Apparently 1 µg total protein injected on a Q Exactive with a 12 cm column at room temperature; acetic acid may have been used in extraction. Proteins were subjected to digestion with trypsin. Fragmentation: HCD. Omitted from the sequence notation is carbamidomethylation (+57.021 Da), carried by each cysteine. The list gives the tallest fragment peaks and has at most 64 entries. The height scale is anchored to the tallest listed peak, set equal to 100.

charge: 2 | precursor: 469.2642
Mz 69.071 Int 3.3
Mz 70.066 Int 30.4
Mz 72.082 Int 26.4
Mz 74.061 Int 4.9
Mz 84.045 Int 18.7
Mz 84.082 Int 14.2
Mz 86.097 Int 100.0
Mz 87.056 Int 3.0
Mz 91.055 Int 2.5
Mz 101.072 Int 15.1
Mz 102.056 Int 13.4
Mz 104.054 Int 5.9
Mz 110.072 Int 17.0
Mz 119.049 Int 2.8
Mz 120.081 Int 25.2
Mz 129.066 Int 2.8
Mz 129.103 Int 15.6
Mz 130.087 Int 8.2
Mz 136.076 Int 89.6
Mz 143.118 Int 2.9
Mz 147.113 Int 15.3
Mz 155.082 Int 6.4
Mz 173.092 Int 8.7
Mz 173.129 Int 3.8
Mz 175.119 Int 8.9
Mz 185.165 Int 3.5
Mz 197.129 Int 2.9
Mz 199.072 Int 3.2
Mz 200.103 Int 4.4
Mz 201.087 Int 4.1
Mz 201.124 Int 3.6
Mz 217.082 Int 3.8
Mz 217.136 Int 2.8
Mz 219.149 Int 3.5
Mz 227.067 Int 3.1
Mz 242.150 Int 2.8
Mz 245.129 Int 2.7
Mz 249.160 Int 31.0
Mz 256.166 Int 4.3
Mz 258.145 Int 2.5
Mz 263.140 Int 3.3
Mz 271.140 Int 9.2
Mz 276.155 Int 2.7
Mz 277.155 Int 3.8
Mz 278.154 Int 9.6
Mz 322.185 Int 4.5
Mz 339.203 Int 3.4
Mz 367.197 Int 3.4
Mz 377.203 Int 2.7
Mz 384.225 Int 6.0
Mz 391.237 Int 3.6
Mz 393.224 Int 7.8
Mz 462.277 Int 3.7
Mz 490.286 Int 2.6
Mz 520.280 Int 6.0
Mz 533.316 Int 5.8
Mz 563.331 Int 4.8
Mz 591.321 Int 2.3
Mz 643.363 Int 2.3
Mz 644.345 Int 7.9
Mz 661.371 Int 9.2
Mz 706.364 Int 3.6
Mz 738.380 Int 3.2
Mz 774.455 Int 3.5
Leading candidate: YLQAAIMK
Probability correct: 99%
Modifications: none
Theoretical neutral mass: 936.5103 Da
Error: +3.8 ppm
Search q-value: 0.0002
Fragment ions:
147.113: y1
278.154: y2
391.237: y3
462.277: y4
533.316: y5
661.371: y6
774.455: y7
277.155: b2
129.103: y1-H2O
130.087: y1-NH3
644.345: y6-NH3
249.160: a2
200.103: internal QA
242.150: internal LQ
256.166: internal AAI
271.140: internal QAA
384.225: internal LQAA
84.045: imm Q-NH3
84.082: imm K-NH3
86.097: imm L/I
101.072: imm Q
104.054: imm M
136.076: imm Y